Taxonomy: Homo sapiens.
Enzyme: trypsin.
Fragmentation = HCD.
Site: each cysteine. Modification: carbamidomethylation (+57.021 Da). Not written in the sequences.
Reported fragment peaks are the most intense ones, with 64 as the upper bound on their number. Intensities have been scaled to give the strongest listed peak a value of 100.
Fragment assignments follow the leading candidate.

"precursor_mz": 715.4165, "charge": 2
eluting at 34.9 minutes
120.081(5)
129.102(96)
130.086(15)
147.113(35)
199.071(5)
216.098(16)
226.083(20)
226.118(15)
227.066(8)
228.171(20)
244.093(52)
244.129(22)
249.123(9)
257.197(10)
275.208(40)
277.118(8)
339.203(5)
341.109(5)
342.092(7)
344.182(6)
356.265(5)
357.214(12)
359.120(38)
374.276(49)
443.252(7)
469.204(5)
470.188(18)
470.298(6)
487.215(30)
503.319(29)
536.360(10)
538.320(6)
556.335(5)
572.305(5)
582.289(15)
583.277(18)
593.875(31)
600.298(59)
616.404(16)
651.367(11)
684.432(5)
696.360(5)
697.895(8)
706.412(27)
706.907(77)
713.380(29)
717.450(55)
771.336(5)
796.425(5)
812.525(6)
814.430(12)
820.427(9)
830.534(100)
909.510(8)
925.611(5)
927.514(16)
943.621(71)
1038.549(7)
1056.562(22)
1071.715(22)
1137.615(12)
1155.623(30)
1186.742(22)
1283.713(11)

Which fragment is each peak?
y1 (147.11); y2 (275.21); y3 (374.28); y4 (503.32); y5 (616.40); y6 (717.45); y7 (830.53); y8 (943.62); y9 (1071.72); y9++ (536.36); y10 (1186.74); y10++ (593.88); b2 (244.09); b3 (359.12); b4 (487.22); b5 (600.30); b6 (713.38); b7 (814.43); b8 (927.51); b9 (1056.56); b10 (1155.62); b11 (1283.71); y1-H2O (129.10); y1-NH3 (130.09); y2-H2O (257.20); y3-H2O (356.27); y7-H2O (812.53); y8-H2O (925.61); b2-H2O (226.08); b2-NH3 (227.07); b3-H2O (341.11); b3-NH3 (342.09); b4-H2O (469.20); b4-NH3 (470.19); b5-H2O (582.29); b5-NH3 (583.28); b6-NH3 (696.36); b7-H2O (796.43); b8-H2O (909.51); b9-H2O (1038.55); b10-H2O (1137.62); a2 (216.10); a5 (572.31); precursor-H2O++ (706.41); precursor-NH3++ (706.91); internal VK (228.17); internal DK (244.13); internal TIE (344.18); internal DKI (357.21); internal TIEV (443.25); internal DKIL (470.30)

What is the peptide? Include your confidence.
NEDKILTIEVKK (prob. 99%)

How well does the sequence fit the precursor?
The error is -0.2 ppm, given a calculated m/z of 715.4167.

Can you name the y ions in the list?
y1, y2, y3, y4, y5, y6, y7, y8, y9 and y10.

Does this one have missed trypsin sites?
Missed sites: 2, after K4 and K11.

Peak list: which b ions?
b2, b3, b4, b5, b6, b7, b8, b9, b10 and b11.